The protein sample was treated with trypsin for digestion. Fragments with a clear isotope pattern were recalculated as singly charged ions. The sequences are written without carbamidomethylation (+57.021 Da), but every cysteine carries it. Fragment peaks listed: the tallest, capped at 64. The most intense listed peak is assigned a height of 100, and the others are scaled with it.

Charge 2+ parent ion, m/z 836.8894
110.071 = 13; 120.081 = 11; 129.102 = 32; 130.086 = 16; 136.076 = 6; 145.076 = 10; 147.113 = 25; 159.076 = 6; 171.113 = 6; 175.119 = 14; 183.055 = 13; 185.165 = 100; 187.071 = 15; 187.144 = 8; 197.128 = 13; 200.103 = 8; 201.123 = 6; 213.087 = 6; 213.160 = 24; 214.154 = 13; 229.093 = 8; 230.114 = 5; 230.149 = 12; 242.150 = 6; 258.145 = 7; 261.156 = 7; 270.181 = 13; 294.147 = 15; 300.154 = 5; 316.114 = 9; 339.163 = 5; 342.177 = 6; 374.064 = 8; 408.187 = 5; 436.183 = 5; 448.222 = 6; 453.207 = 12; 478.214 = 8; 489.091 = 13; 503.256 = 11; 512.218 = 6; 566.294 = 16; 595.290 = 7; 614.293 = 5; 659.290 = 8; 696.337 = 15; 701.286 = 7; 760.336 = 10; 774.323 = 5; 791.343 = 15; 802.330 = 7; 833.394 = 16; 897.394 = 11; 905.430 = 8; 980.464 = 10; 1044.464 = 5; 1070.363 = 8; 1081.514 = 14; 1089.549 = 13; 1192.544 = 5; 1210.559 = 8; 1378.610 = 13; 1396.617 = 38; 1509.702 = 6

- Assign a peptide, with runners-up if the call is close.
  1. VIGEETFHTFSMM[Oxidation]K (95%)
2. VIGEETFHTFSM[Oxidation]MK (5%)

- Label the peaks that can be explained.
  110.071 -> imm H, 120.081 -> imm F, 129.102 -> y1-H2O, 130.086 -> y1-NH3, 147.113 -> y1, 185.165 -> a2, 213.160 -> b2, 230.149 -> y2-CH4SO, 270.181 -> b3, 294.147 -> y2, 300.154 -> IGE internal, 316.114 -> GEE internal, 448.222 -> b8-H2O++, 512.218 -> y4, 595.290 -> y5-CH4SO, 659.290 -> y5, 696.337 -> y6-CH4SO, 760.336 -> y6, 833.394 -> y7-CH4SO, 897.394 -> y7, 980.464 -> y8-CH4SO, 1044.464 -> y8, 1081.514 -> y9-CH4SO, 1210.559 -> y10-CH4SO, 1396.617 -> y12-CH4SO, 1509.702 -> y13-CH4SO

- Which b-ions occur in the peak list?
  b2 and b3.

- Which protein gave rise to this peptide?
  SFRICE_000394 (SFRICE_000394, A0A2H1VHE6, Spodoptera frugiperda), residues 394 to 407 (not unique: other genes encoding it, 1).

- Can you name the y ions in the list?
  y1, y2, y4, y5, y6, y7 and y8.

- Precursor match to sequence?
  Referenced to the computed m/z of 836.8891, the error is +0.3 ppm.